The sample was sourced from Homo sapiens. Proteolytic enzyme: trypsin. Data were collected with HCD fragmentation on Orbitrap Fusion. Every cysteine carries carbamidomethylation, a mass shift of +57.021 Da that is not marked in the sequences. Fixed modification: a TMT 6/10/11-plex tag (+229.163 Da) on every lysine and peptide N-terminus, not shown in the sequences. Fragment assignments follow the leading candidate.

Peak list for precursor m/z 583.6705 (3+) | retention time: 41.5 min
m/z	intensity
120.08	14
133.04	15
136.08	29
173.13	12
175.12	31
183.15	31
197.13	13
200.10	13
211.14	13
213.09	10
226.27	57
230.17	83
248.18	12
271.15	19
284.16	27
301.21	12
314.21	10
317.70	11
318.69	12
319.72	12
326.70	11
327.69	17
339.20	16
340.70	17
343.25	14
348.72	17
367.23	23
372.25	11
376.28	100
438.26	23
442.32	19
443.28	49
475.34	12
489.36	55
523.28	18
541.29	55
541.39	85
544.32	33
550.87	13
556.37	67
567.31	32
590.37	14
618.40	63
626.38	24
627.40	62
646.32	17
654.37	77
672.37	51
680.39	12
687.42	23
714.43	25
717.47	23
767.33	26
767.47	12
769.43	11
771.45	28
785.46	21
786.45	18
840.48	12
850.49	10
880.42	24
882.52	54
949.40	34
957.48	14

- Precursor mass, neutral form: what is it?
  Mass (neutral) 1747.990 Da, computed as (m/z − 1.00728) × 3.

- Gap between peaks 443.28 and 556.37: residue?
  Between the peaks lies a gap of 113.09, matching leucine or isoleucine (L/I), for which the residue mass is 113.08.

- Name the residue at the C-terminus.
  Lysine, K.

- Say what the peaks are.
  y1 +K (376.28); y2 +I (489.36); y3 +E (618.40); y4 +V (717.47); b1 +A (301.21); b2 +A (372.25); b3 +A (443.28); b4 +L (556.37); b5 +A (627.40); b6 +S (714.43); b7 +G (771.45); Imm-C(cam) (133.04); tag ion (230.17)

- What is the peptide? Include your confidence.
  AAALASGCTVEIK 99%